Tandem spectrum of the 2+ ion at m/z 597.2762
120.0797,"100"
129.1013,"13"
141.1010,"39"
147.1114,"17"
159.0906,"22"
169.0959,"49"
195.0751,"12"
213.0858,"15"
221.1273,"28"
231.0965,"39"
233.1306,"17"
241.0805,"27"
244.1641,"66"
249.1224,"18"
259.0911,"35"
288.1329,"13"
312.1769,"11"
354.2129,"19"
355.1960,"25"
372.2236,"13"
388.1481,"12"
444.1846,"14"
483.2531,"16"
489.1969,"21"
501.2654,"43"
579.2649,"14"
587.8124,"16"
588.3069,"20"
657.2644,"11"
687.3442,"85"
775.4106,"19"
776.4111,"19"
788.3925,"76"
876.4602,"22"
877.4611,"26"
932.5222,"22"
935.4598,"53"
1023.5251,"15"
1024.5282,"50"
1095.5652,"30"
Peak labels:
147.1114 y1 +K
244.1641 y2 +P
372.2236 y3 +Q
501.2654 y4 +E
687.3442 y5 +W
788.3925 y6 +T
935.4598 y7 +F
259.0911 b2 +EE
129.1013 y1-18
354.2129 y3-18
355.1960 y3-17
483.2531 y4-18
241.0805 b2-18
388.1481 b3-18
489.1969 b4-18
231.0965 a2
221.1273 int(FT-28)
249.1224 int(FT)
288.1329 int(TW)
444.1846 int(WEQ)
120.0797 F immonium
159.0906 W immonium
Interpretation: EEFTWEQPK
Assignment confidence: 0.99
PTMs: none; Monoisotopic mass: 1192.5401 Da; Precursor error: -1.8 ppm; Explained intensity: 65%; Bond coverage: 7 of 8; Neutral mass: 1192.538 Da

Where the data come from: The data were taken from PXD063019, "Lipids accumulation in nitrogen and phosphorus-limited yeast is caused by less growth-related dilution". The study's record names Yarrowia lipolytica and Rhodotorula toruloides. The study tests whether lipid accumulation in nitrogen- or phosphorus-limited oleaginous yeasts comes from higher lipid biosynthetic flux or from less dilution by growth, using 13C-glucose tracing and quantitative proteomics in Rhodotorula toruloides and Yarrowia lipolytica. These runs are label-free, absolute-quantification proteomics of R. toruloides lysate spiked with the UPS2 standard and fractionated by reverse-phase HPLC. Conditions of this sample: strain: IFO0880; material: cells; method: label-free data-dependent acquisition, Orbitrap Fusion Lumos. Protease for the digest: trypsin. How were the ions fragmented? By HCD.